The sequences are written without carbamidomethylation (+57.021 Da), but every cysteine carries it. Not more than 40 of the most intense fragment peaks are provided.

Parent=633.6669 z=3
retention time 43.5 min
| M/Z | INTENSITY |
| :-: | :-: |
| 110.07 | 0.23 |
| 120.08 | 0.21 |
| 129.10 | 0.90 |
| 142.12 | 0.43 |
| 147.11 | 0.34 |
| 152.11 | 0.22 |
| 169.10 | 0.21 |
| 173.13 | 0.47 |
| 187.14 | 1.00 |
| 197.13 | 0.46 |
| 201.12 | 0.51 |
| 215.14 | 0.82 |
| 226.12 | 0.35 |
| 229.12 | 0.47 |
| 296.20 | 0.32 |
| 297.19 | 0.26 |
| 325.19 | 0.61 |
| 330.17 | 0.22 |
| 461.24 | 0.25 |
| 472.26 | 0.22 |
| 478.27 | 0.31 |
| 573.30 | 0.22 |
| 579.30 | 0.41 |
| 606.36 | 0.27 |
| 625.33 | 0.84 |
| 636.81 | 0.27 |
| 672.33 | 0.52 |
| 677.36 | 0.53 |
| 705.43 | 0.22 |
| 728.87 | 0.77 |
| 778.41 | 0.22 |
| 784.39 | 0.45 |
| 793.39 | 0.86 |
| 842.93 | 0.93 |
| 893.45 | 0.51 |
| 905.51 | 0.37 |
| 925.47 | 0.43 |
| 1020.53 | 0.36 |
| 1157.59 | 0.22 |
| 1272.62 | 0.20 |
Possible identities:
1. LTVELADHDAEVKW[Dioxidation]LK: fairly high
Molecular formula: C85H135N21O28
Calculated mass: 1897.9785 Da
Precursor error: +0.2 ppm
Share of listed intensity explained: 73%
Backbone bonds with an ion: 13 of 15
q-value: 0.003
From protein: Myosin-binding protein C, cardiac-type (MYBPC3, Q14896)
Organism: Homo sapiens
Observed mass: 1897.979 Da
Peak assignments: 110.07 (immonium H); 129.10 (y1-H2O); 147.11 (y1); 173.13 (internal TV-CO); 187.14 (a2); 197.13 (b2-H2O); 201.12 (internal TV); 215.14 (b2); 229.12 (internal VE); 296.20 (b3-H2O); 330.17 (internal TVE); 461.24 (y3-NH3); 478.27 (y3); 579.30 (y9^2); 606.36 (y4); 636.81 (y10^2); 672.33 (y11^2); 705.43 (y5); 728.87 (y12^2); 784.39 (y13-H2O^2); 793.39 (y13^2); 842.93 (y14^2); 893.45 (y15^2); 905.51 (y7); 1020.53 (y8); 1157.59 (y9); 1272.62 (y10)

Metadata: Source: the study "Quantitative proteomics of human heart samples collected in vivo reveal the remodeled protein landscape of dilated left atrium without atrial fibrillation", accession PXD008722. Species of origin: Homo sapiens. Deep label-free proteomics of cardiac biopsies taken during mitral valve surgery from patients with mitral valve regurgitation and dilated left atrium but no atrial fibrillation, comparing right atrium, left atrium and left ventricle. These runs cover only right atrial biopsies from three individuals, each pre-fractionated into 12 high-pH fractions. The sample: material: right atrium biopsy; clinical group: mitral valve regurgitation; fraction: 4. The digestion used trypsin. Note that the data were acquired on Q Exactive with HCD fragmentation.